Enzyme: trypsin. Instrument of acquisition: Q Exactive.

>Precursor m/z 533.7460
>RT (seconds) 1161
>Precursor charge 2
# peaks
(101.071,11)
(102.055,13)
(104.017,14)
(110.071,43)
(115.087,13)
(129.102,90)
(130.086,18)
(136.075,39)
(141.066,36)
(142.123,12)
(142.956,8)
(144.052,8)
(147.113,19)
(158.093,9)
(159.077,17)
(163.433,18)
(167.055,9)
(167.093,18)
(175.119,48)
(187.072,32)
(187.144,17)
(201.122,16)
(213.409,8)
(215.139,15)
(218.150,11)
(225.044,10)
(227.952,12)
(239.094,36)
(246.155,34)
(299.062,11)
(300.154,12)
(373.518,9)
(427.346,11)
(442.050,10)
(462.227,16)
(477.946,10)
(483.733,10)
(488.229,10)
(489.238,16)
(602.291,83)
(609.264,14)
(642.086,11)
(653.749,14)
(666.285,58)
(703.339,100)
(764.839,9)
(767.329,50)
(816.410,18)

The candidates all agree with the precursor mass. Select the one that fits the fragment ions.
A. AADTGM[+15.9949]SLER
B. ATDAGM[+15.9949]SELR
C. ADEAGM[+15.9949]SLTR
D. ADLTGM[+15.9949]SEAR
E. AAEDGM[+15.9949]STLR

D, ADLTGM[+15.9949]SEAR. b and y ion matches: 1 for A, 1 for B, 2 for C, 8 for D and 1 for E.

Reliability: 99%
Peak assignments:
703.339  y7-CH4SO
602.291  y6-CH4SO
666.285  y6
767.329  y7
175.119  y1
246.155  y2
187.072  b2
159.077  a2
462.227  y4
609.264  y5
102.055  immonium E
300.154  b3
158.093  y1-NH3